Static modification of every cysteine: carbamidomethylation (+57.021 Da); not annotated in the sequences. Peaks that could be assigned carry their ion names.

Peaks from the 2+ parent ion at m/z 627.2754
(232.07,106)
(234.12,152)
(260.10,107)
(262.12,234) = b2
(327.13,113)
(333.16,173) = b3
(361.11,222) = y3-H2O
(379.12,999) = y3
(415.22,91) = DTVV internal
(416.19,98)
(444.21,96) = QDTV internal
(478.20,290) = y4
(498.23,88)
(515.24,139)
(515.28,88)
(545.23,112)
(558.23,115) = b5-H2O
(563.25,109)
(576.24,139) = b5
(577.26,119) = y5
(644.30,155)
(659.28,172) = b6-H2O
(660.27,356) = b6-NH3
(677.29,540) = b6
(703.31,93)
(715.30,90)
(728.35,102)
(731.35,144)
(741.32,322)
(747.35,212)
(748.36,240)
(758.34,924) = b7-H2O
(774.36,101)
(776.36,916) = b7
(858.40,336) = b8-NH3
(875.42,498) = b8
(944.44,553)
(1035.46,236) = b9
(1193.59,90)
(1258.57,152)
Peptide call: NFAQDTVVCAE (prob. 99%)
Modifications: only the fixed ones
Formula: C52H80N14O20S
Monoisotopic mass: 1252.5394 Da
Source protein: Deoxyhypusine synthase-like protein (CC_0359, Q9AB72)
Protein's organism: Caulobacter vibrioides
Observed mass: 1252.536 Da
Termini: one end was not made by the enzyme
Stretches of unproven order: N1-F2, Q4-D5, A10-E11

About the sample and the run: This one is from Caulobacter vibrioides NA1000. Recorded for this sample: strain: NA1000; medium: PYE. Proteins were proteolysed with trypsin. The instrument used was timsTOF Pro.